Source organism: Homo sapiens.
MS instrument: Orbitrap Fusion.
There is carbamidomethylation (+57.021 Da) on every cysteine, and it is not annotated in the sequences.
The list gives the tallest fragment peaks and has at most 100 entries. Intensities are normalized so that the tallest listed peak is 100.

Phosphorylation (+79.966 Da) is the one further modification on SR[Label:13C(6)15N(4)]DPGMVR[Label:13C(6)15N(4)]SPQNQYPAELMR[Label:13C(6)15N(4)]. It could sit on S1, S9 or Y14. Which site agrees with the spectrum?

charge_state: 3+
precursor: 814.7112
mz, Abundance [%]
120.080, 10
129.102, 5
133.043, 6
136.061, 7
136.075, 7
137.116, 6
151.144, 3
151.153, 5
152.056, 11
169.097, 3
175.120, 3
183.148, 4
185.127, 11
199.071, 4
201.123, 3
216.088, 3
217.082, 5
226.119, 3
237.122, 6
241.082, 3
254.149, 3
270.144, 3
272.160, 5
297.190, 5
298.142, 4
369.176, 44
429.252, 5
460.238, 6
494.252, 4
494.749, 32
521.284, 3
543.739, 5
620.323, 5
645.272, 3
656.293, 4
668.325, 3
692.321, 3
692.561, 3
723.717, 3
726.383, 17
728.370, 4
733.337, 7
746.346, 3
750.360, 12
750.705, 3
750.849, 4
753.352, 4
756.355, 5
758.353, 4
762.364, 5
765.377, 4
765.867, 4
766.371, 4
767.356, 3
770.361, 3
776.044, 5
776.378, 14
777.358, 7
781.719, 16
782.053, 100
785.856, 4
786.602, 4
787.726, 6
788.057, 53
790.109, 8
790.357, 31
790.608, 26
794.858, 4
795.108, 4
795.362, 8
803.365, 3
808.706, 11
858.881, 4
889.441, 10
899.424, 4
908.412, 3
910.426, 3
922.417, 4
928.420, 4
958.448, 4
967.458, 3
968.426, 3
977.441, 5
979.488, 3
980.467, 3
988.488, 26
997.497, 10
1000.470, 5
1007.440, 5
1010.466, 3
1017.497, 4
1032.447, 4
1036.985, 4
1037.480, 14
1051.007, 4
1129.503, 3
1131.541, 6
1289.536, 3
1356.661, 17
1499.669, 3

Answer: S9 (SR[Label:13C(6)15N(4)]DPGMVR[Label:13C(6)15N(4)]S[Phospho]PQNQYPAELMR[Label:13C(6)15N(4)]). y(7) at 889.441, y(9) at 1131.541 and y(11) at 1356.661 can be matched with the modification on S9, but not with it on Y14. S9 accounts for b(3) at 369.176, b(8) 2+ at 460.238 and y(17) 2+ at 1037.480, which S1 cannot do.

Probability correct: 99%
Assignments: y(1) = 185.127, y(3) = 429.252, y(6) = 726.383, y(7) = 889.441, y(8) = 1017.497, y(9) = 1131.541, y(11) = 1356.661, y(17) 2+ = 1037.480, b(2) = 254.149, b(3) = 369.176, b(7) = 753.352, b(8) 2+ = 460.238, b(9) 2+ = 543.739, b(11) 2+ = 656.293, b(14) 2+ = 858.881, b(17) 2+ = 1007.440, b(19) 2+ = 1129.503, y(8)-NH3 = 1000.470, b(2)-NH3 = 237.122, b(9)-H3PO4 = 988.488, b(9)-H3PO4 2+ = 494.749, b(17)-H3PO4 2+ = 958.448, precursor-H3PO4 3+ = 782.053, precursor-H2O 3+ = 808.706, internal-PA = 169.097, internal-PQ = 226.119, internal-PAE = 298.142, immonium Y = 136.075